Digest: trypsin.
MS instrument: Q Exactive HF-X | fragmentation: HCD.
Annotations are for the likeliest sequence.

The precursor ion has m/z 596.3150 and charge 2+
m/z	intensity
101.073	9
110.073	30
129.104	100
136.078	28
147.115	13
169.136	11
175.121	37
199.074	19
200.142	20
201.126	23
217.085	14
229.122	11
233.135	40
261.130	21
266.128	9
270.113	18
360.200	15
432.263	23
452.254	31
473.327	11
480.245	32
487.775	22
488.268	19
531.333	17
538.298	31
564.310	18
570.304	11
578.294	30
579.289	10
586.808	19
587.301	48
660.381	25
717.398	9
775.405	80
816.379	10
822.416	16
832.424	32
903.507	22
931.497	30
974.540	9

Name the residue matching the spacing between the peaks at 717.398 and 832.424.
Measured gap 115.026 versus residue mass 115.027: a match to aspartate (D).

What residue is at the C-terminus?
Arginine [R].

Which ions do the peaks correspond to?
a2 at 233.135 | y1 at 175.121 | y7 at 832.424 | y8 at 931.497 | b2 at 261.130 | precursor-CH4SO(2+) at 564.310 | b3 at 360.200 | y4 at 473.327 | y6 at 717.398

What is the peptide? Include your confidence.
M(+15.99)LVDEDGKLR, probability 99%

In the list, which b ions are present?
b2 and b3.

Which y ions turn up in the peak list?
y1, y4, y6, y7 and y8.